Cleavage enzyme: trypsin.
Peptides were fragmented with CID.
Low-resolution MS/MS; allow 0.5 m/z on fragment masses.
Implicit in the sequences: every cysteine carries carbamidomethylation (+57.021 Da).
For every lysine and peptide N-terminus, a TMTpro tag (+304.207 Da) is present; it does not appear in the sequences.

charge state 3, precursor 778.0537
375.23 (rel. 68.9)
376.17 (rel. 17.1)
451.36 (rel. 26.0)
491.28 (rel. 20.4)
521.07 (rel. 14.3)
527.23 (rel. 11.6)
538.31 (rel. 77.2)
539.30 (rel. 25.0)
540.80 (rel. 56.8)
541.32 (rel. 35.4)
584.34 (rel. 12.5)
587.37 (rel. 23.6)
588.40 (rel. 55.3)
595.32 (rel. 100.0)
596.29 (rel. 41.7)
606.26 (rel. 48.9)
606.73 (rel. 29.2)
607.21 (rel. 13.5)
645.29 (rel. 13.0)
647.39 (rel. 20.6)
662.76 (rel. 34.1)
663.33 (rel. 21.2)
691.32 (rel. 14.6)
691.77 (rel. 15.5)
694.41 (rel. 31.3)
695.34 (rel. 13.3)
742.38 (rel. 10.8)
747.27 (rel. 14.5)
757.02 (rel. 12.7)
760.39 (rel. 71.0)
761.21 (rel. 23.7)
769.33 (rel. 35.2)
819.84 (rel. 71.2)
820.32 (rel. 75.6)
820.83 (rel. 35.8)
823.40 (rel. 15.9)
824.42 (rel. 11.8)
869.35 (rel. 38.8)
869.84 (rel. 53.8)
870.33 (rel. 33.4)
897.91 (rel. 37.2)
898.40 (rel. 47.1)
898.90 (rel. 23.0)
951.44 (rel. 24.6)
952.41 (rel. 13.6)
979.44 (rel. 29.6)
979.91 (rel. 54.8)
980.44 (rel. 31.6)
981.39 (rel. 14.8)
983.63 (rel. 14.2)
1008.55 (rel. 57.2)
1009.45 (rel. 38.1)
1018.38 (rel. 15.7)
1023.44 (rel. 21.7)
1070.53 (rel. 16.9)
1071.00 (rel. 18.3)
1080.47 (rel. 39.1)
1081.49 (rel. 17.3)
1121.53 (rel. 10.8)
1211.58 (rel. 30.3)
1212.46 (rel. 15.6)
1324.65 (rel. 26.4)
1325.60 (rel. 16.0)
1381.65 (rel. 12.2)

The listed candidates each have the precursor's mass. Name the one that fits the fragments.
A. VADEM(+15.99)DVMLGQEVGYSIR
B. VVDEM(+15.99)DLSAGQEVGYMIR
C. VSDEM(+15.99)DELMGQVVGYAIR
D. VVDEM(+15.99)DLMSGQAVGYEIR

Candidate A. Ion matches (b and y): 13 for A, 5 for B, 2 for C and 4 for D.

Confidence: very strong, 99%
Labelled peaks:
y3: 375.23
y3 isotope: 376.17
b6^2+: 491.28
y4: 538.31
y4 isotope: 539.30
y5: 595.32
y5 isotope: 596.29
b9^2+: 662.76
b10^2+: 691.32
y6: 694.41
y6 isotope: 695.34
b12^2+: 820.32
y7: 823.40
b13^2+: 869.84
b14^2+: 898.40
y8: 951.44
y8 isotope: 952.41
b15^2+: 979.91
y9: 1008.55
y9 isotope: 1009.45
b16^2+: 1023.44
b17-H2O^2+: 1070.53
b7: 1080.47
b7 isotope: 1081.49
y10: 1121.53
b8: 1211.58
b8 isotope: 1212.46
b9: 1324.65
b9 isotope: 1325.60
b10: 1381.65